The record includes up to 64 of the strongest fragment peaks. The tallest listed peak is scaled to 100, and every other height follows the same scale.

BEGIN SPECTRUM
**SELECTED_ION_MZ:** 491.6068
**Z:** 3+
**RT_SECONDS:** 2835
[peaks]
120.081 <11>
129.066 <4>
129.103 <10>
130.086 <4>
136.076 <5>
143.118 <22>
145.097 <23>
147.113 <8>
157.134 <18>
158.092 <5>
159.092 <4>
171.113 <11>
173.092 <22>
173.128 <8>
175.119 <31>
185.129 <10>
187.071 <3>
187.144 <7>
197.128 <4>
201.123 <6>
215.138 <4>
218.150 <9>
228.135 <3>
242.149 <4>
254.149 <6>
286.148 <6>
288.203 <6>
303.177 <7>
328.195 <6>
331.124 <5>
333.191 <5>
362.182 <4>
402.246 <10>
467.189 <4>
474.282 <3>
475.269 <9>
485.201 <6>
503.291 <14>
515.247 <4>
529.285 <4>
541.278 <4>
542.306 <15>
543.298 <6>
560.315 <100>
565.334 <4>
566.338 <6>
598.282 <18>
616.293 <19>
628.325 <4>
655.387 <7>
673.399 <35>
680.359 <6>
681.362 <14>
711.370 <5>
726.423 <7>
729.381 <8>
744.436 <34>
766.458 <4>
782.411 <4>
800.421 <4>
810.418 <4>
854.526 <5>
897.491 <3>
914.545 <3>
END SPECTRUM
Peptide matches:
1. TALSDAGIALGTVQR [0.99]
Mods: none
Chemical formula: C62H109N19O22
Monoisotopic mass: 1471.7995 Da
Error: -0.6 ppm
Species: Frankia alni
Precursor neutral mass: 1471.799 Da
Assignments: y5 = 560.315, y6 = 673.399, y7 = 744.436, y1 = 175.119, a2 = 145.097, int(GI-CO) = 143.118, b2 = 173.092, b7 = 616.293, b7-H2O = 598.282, int(AL-CO) = 157.134, y5-H2O = 542.306, y4 = 503.291, int(GI) = 171.113, int(AL) = 185.129, y3 = 402.246, b8 = 729.381, int(LS-CO) = 173.128, y2 = 303.177, y7-H2O = 726.423, y6-H2O = 655.387, y2-NH3 = 286.148, int(LS) = 201.123, y6-H2O(2+) = 328.195, b8-H2O = 711.370, y1-NH3 = 158.092, int(SDAG) = 331.124, b9-H2O = 782.411, int(AGI) = 242.149, b9 = 800.421, int(AG) = 129.066, int(VQ) = 228.135, int(DA) = 187.071, y9 = 914.545

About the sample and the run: The sample originates from Frankia alni ACN14a. Experimental condition: strain: ACN14a. Digested with trypsin. Measurements were performed with Q Exactive as the instrument.